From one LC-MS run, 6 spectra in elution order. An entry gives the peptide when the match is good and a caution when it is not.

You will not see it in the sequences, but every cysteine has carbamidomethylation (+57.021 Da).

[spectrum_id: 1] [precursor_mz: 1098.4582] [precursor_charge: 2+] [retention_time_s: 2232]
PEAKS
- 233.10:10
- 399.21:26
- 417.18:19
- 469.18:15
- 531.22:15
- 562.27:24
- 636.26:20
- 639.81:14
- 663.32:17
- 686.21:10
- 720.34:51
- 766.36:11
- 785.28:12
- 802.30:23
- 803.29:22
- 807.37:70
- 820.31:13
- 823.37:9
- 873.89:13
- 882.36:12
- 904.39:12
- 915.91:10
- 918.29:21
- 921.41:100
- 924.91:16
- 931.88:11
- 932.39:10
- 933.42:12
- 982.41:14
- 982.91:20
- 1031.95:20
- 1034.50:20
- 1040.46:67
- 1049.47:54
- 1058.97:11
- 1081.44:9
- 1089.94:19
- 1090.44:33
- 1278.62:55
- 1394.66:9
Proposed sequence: TMTTNSS[Phospho]DPFLNSGTYHSR
Certainty: 0.80
Lower-ranked matches: TMTTNS[Phospho]SDPFLNSGTYHSR 0.10; TMTT[Phospho]NSSDPFLNSGTYHSR 0.05
Fragment assignments, assuming the first:
921.41 → y8
807.37 → y7
1278.62 → y11
1049.47 → parent-H3PO4(2+)
720.34 → y6
1090.44 → parent-NH3(2+)+i
399.21 → y3
562.27 → y4
918.29 → b8
1034.50 → y9
636.26 → b6
982.91 → y17(2+)+i
417.18 → b4-H2O
1089.94 → parent-NH3(2+)
663.32 → y5
531.22 → b5-H2O
639.81 → y11(2+)
982.41 → y17(2+)
820.31 → b8-H3PO4
904.39 → y8-NH3
933.42 → y17-H3PO4(2+)
931.88 → y16(2+)
233.10 → b2

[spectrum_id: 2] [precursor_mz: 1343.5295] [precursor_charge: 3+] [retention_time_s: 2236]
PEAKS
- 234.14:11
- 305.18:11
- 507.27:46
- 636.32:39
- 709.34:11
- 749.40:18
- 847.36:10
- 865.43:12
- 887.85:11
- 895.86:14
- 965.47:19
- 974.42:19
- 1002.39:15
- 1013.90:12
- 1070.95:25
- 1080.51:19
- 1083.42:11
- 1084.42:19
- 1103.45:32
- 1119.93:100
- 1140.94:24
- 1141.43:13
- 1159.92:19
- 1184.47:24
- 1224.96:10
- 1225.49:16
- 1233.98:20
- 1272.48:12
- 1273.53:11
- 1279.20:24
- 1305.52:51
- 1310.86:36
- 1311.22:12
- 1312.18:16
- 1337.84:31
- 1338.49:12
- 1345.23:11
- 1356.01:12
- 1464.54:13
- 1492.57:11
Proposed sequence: TINNQHS[Phospho]VESQDNDQPDYDSVAS[Phospho]DEDTDLETTASK
Certainty: 0.40
Lower-ranked matches: T[Phospho]INNQHSVESQDNDQPDYDSVAS[Phospho]DEDTDLETTASK 0.25; TINNQHS[Phospho]VESQDNDQPDYDS[Phospho]VASDEDTDLETTASK 0.10; T[Phospho]INNQHSVESQDNDQPDYDS[Phospho]VASDEDTDLETTASK 0.05
Fragment assignments, assuming the first:
1119.93 → y20(2+)
507.27 → y5
636.32 → y6
1310.86 → parent-H3PO4(3+)
1103.45 → b9
1337.84 → parent-NH3(3+)
1070.95 → y20-H3PO4(2+)
1184.47 → b20(2+)
1140.94 → b19(2+)
1233.98 → b21(2+)
965.47 → y9
974.42 → b8
1080.51 → y10
749.40 → y7
1225.49 → b21-NH3(2+)
895.86 → b15(2+)
1356.01 → y24(2+)
1013.90 → y18(2+)
305.18 → y3
1083.42 → b18(2+)
1224.96 → b21-H2O(2+)

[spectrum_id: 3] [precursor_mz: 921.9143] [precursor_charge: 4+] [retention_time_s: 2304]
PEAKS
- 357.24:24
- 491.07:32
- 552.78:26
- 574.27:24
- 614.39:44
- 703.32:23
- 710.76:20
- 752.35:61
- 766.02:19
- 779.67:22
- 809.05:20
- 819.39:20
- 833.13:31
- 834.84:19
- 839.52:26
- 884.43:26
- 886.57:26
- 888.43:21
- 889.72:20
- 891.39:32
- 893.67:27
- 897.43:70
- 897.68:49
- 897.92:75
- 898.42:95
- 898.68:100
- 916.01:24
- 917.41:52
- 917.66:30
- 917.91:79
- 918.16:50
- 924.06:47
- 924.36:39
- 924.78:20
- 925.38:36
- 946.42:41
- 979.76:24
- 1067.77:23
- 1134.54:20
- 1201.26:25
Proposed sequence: EKEDLHPDPEIQSVKDETFGEY[Phospho]SDSDEKPLK
Certainty: 0.45
Fragment assignments:
917.91 → parent-NH3(4+)+i
897.92 → parent-H3PO4(4+)+2i
897.43 → parent-H3PO4(4+)
752.35 → b6
917.41 → parent-H2O(4+)
918.16 → parent-NH3(4+)+2i
897.68 → parent-H3PO4(4+)+i
614.39 → y5
946.42 → b8-H2O
917.66 → parent-NH3(4+)
889.72 → b22(3+)

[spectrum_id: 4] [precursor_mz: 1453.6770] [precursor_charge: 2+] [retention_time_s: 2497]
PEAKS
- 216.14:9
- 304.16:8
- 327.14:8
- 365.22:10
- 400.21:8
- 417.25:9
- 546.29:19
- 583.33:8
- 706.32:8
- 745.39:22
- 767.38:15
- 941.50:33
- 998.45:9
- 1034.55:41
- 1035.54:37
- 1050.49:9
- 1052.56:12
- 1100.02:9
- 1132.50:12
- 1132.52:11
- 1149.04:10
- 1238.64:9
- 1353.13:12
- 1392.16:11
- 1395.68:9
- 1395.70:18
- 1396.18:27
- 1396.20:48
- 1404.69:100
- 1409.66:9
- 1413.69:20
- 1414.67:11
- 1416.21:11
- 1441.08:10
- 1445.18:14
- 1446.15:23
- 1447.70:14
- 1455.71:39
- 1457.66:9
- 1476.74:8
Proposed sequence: MAPTPIPTRS[Phospho]PSDSSTASTPVAEQIER
Certainty: 0.15
Lower-ranked matches: MAPTPIPTRSPSDS[Phospho]STASTPVAEQIER 0.10; MAPTPIPTRSPSDSS[Phospho]TASTPVAEQIER 0.10; MAPTPIPTRSPSDSSTAST[Phospho]PVAEQIER 0.10
Fragment assignments, assuming the first:
1404.69 → parent-H3PO4(2+)
1034.55 → b10-H3PO4
941.50 → y8
745.39 → y6
1445.18 → parent-NH3(2+)
1132.52 → b10
417.25 → y3
1100.02 → y20(2+)
304.16 → y2
400.21 → y3-NH3

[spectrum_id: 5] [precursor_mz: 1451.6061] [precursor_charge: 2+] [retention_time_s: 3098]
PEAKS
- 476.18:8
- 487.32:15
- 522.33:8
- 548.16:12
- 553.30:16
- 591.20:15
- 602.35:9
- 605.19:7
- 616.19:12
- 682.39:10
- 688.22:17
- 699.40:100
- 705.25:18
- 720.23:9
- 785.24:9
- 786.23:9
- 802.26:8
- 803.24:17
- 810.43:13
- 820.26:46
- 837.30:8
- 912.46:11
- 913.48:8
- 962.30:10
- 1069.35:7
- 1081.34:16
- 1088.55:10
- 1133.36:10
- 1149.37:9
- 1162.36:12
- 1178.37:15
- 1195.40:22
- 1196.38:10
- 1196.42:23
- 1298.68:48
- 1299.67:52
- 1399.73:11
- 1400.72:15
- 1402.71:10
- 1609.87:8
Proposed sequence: AS[Phospho]GDYDNDCTNPITPLCTQPDQVIK
Certainty: 0.95
Elemental formula: C117H185N32O48PS2
Explained intensity: 58%
Fragment assignments:
699.40 → y6
1298.68 → y11
820.26 → b8-H3PO4
1195.40 → b11-H3PO4
705.25 → b7-H3PO4
553.30 → int(PDQVI)
1081.34 → b10-H3PO4
487.32 → y4
591.20 → b6-H3PO4
1400.72 → y12+i
810.43 → y7-NH3
1399.73 → y12
1088.55 → y9
682.39 → y6-NH3
602.35 → y5
476.18 → b5-H3PO4
1609.87 → y14
522.33 → int(PITPL)

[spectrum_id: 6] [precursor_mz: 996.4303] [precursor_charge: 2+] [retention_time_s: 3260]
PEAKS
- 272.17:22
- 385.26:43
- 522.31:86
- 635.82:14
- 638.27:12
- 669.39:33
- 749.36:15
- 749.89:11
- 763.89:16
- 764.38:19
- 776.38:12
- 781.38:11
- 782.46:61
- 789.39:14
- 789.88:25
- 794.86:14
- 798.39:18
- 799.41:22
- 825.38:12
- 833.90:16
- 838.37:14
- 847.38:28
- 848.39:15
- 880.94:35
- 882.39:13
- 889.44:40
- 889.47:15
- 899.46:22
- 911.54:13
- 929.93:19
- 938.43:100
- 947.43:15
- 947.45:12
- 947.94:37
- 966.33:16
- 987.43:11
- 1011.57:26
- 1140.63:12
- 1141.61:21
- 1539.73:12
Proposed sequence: LSS[Phospho]TSS[Phospho]EETQLFHIPR
Certainty: 0.30
Lower-ranked matches: LSS[Phospho]TS[Phospho]SEETQLFHIPR 0.30; LSS[Phospho]T[Phospho]SSEETQLFHIPR 0.15
Fragment assignments, assuming the first:
522.31 → y4
782.46 → y6
385.26 → y3
669.39 → y5
847.38 → y14-H3PO4(2+)
1011.57 → y8
272.17 → y2
763.89 → y13-H3PO4(2+)
947.43 → parent-H3PO4(2+)
1140.63 → y9
987.43 → parent-H2O(2+)

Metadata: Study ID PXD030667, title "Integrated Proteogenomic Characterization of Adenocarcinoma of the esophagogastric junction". Sample from Homo sapiens. The enzyme used for digestion was trypsin. Instrument of acquisition: autoflex.